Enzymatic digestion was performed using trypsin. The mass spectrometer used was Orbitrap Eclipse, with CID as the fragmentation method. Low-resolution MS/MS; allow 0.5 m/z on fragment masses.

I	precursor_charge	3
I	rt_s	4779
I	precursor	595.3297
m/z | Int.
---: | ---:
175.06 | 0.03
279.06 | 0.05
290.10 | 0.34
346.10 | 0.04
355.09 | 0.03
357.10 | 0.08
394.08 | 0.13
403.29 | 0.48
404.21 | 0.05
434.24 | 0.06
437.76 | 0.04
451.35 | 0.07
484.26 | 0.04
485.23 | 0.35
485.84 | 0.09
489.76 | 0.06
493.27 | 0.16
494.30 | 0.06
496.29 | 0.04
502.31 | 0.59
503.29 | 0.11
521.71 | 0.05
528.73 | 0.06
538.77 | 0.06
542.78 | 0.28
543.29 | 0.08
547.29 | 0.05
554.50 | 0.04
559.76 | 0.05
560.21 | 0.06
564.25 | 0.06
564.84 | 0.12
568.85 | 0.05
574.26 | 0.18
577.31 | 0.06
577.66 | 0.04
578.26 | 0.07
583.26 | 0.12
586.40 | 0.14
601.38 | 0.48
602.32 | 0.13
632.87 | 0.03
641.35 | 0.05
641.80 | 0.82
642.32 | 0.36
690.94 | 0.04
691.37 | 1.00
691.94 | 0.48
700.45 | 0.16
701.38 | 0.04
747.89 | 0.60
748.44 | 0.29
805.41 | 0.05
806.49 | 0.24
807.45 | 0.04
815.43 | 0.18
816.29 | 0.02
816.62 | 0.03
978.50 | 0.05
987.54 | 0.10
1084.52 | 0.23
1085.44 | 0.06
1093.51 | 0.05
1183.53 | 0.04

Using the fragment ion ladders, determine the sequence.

Precursor record: m/z 595.3297 | charge 3+ | neutral mass 1782.967 Da.

From a start of water plus a proton (19.018), the y ions read from the C-terminal end:
y1 175.06: +156.04 = R
y2 290.10: +115.04 = D
y3 403.29: +113.19 = L/I
y4 502.31: +99.02 = V
y5 601.38: +99.07 = V
y6 700.45: +99.07 = V
y7 815.43: +114.98 = D
y8 978.50: +163.07 = Y
y9 1093.51: +115.01 = D
End of the y ladder to MH+: 690.46 = an open gap

Start at 1.007 (a proton) and follow the b series from the N-terminus:
b2 493.27: +492.26 = a gap that may be G + M, or S + T, after taking off the terminal +304.21 (this step gives no order)
b? 806.49: +313.22 = an open gap
b? 1084.52: +278.03 = a gap that may be D + Y, or F + M, or M + M(+15.99) (this step gives no order)
b? 1183.53: +99.01 = V

From b 493.27, y 1093.51 and the neutral mass: 198.20 = a gap that may be P + T, or V + V (this step gives no order)

That gives <492.26><198.20>DYDVVVLDR; these steps do not settle the rest. L is written for L/I.

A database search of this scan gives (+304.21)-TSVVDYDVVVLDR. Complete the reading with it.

The gap of 492.26 is (+304.21)-TS, calculated 492.287.
The gap of 198.20 is VV, calculated 198.137.
Peptide mass: 1782.969 Da (calculated).

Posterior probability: 0.99
Matched peaks: y1 (175.06), y2 (290.10), y3 (403.29), y3 M+1 (404.21), y4-H2O (484.26), b6^2 (485.23), y8^2 (489.76), b2 (493.27), b2 M+1 (494.30), y4 (502.31), y4 M+1 (503.29), b7^2 (542.78), y9^2 (547.29), b3-H2O (574.26), b8-H2O^2 or y5-H2O (583.26), y5 (601.38), y5 M+1 (602.32), b9-H2O^2 (632.87), b9^2 (641.80), b10^2 or b4 (691.37), y6 (700.45), y6 M+1 (701.38), b11^2 (747.89), b12^2 (805.41), b5 (806.49), b5 M+1 (807.45), y7 (815.43), y7 M+1 (816.29), y8 (978.50), b7 (1084.52), b7 M+1 (1085.44), y9 (1093.51), b8 (1183.53)